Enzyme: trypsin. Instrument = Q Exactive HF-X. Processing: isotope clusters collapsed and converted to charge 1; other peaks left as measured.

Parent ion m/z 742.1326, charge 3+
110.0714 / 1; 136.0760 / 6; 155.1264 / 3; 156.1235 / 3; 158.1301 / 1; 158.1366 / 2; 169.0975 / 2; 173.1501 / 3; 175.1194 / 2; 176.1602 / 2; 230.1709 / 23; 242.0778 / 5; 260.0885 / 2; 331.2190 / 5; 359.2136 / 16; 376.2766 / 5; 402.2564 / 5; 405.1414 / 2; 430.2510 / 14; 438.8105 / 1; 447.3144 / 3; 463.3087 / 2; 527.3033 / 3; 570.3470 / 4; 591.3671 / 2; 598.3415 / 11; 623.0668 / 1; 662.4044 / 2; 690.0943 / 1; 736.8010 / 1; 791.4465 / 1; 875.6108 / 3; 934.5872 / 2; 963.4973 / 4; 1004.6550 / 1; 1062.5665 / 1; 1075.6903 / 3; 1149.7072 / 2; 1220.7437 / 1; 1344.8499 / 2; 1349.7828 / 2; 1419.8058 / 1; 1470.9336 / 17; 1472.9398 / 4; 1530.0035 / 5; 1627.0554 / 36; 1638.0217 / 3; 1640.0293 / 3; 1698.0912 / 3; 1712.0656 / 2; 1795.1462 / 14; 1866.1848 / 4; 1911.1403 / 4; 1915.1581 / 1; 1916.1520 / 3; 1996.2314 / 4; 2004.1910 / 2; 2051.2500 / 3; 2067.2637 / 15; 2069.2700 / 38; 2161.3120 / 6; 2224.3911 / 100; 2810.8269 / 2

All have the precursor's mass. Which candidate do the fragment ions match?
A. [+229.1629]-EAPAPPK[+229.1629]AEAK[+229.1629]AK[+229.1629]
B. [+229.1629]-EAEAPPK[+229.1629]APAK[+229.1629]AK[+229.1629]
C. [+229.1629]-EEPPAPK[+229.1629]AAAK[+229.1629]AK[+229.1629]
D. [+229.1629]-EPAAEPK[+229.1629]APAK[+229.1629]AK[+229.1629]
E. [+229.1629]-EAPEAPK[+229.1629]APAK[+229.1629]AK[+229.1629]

Result: A, [+229.1629]-EAPAPPK[+229.1629]AEAK[+229.1629]AK[+229.1629]. Series b and y, matched ions: 17 for A, 8 for B, 6 for C, 10 for D and 10 for E.

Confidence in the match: near certain, 99%
Fragment ions:
376.2766  y_1 +K[+229.1629]
447.3144  y_2 +A
875.6108  y_4 +AK[+229.1629]
1004.6550  y_5 +E
1075.6903  y_6 +A
1530.0035  y_8 +PK[+229.1629]
1627.0554  y_9 +P
1698.0912  y_10 +A
1795.1462  y_11 +P
1866.1848  y_12 +A
359.2136  b_1 +[+229.1629]-E
430.2510  b_2 +A
527.3033  b_3 +P
598.3415  b_4 +A
1149.7072  b_7 +PPK[+229.1629]
1220.7437  b_8 +A
1349.7828  b_9 +E
331.2190  a_1
402.2564  a_2
570.3470  a_4
2224.3911  precursor
230.1709  whole tag